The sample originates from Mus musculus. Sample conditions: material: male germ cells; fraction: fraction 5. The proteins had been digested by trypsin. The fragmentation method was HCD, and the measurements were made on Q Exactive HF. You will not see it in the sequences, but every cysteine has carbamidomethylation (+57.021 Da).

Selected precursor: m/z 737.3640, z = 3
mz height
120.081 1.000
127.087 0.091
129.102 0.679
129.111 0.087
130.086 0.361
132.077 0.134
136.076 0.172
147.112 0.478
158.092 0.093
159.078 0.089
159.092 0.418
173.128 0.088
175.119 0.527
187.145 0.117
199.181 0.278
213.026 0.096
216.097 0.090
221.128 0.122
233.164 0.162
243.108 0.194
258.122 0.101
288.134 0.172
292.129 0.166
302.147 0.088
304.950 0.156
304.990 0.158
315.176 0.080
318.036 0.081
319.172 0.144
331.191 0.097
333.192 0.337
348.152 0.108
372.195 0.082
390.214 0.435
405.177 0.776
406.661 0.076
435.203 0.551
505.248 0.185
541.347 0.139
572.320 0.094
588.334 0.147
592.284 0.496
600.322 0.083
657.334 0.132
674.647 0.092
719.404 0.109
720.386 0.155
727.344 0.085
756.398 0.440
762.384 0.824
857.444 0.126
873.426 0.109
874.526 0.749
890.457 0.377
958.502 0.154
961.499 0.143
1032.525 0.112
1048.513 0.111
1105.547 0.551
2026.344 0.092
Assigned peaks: 175.119 [y1 +R] | 319.172 [y3 +SG] | 505.248 [y4 +W] | 592.284 [y5 +S] | 762.384 [y7 +GL] | 890.457 [y8 +Q] | 961.499 [y9 +A] | 1048.513 [y10 +S] | 216.097 [b2 +TN] | 372.195 [b3 +R] | 657.334 [b6 +GEV] | 756.398 [b7 +V] | 857.444 [b8 +T] | 958.502 [b9 +T] | 1105.547 [b10 +F] | 158.092 [y1-NH3] | 302.147 [y3-NH3] | 288.134 [y5-NH3++] | 873.426 [y8-NH3] | 159.078 [SA internal] | 292.129 [FGS internal] | 120.081 [immonium F] | 159.092 [immonium W]
Top hit: TNRGEVVTTFGSAQGLSWSGR [secure, 99%]
Elemental formula: C94H148N30O32
Calculated monoisotopic mass: 2209.0876 Da
Share of listed intensity explained: 45%
Cleavages seen: 15 of 20
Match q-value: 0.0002
From protein: DNA polymerase alpha subunit B (Pola2, P33611)
Species: Mus musculus
Residues the ladder does not order: T1-N2, G4-V6, G15-L16, S19-G20